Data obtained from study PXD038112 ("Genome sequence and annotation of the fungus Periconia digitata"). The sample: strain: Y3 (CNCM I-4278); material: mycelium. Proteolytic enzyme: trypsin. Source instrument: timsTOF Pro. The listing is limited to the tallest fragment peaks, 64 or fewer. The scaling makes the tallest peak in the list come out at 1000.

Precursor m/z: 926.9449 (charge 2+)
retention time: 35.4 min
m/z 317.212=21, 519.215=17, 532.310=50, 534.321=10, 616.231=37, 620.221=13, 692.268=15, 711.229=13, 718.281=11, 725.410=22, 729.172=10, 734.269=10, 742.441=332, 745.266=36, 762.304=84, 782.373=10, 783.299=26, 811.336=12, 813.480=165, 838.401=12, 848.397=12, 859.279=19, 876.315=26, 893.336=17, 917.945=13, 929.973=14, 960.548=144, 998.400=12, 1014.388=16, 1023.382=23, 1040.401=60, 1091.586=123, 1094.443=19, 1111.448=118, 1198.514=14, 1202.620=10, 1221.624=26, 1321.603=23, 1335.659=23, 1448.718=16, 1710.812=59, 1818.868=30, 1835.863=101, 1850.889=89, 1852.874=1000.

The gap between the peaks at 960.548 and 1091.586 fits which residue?
Here the gap is 131.038, a match for methionine (M) with its residue mass of 131.040.

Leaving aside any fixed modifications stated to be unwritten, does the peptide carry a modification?
No, none to report.

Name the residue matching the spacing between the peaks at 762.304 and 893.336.
Gap of 131.032 observed, consistent with residue mass 131.040 for methionine (M).

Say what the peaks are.
317.212 y3 +GIK, 532.310 y5 +SQ, 742.441 y7 +PL, 813.480 y8 +A, 960.548 y9 +F, 1091.586 y10 +M, 1448.718 y13 +NNE, 782.373 y14++ +D, 1710.812 y15 +F, 519.215 b5, 762.304 b7 +NE, 893.336 b8 +M, 1040.401 b9 +F, 1111.448 b10 +A, 725.410 y7-NH3, 1202.620 y11-H2O, 616.231 b6-NH3, 745.266 b7-NH3, 876.315 b8-NH3, 1023.382 b9-NH3, 917.945 precursor-H2O++, 1852.874 precursor

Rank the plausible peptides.
AAFDNNEMFAPLSQGIK
Conf.: 0.99
Competing matches: none in contention

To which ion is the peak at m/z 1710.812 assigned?
m/z 1710.812 is labelled y15, which refers to the last 15 residues (FDNNEMFAPLSQGIK), charge 1+.